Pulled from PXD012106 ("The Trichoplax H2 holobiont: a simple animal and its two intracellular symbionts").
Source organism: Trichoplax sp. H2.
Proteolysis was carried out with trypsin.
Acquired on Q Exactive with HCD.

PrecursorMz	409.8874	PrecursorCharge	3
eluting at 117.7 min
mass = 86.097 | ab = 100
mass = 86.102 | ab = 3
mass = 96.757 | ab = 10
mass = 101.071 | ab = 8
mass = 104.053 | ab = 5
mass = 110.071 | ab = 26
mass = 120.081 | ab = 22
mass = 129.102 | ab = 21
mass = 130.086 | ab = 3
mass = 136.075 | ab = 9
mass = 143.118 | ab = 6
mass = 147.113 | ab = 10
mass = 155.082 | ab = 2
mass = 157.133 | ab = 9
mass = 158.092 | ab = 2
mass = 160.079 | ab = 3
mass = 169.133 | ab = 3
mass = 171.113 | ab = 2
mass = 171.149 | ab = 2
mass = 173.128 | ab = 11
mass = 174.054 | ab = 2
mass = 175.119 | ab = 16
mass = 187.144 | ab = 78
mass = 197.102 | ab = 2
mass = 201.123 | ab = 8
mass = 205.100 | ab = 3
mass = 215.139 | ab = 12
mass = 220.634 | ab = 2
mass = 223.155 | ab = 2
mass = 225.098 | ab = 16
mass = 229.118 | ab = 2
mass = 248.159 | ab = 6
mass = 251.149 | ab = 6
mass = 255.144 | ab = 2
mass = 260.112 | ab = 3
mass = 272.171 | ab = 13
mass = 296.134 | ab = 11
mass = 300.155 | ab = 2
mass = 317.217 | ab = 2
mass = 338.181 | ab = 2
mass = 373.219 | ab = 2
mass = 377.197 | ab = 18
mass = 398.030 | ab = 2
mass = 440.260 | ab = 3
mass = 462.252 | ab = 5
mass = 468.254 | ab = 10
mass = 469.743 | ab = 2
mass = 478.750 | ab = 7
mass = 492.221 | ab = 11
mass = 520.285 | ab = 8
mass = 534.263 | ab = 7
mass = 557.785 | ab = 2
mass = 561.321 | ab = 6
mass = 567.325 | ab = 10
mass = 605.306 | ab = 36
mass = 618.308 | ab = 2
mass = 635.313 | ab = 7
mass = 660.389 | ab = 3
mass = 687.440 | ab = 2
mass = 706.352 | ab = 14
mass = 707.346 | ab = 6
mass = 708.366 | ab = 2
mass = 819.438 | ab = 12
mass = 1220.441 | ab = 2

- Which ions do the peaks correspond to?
  175.119 → y1 +R
272.171 → y2 +P
373.219 → y3 +T
520.285 → y4 +F
635.313 → y5 +D
706.352 → y6 +A
819.438 → y7 +L
557.785 → y10++ +ASH
708.366 → b7
478.750 → b9++ +FT
158.092 → y1-NH3
255.144 → y2-NH3
469.743 → b9-H2O++
157.133 → a2
296.134 → int. ASH
300.155 → int. LAD
338.181 → int. SHL
86.097 → L/I immonium
110.071 → H immonium
120.081 → F immonium

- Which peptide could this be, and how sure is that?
  LASHLADFTPR (firm, 99%)

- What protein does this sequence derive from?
  J domain-containing protein (TRIADDRAFT_21978, B3RR77, Trichoplax adhaerens), residues 1194 to 1204.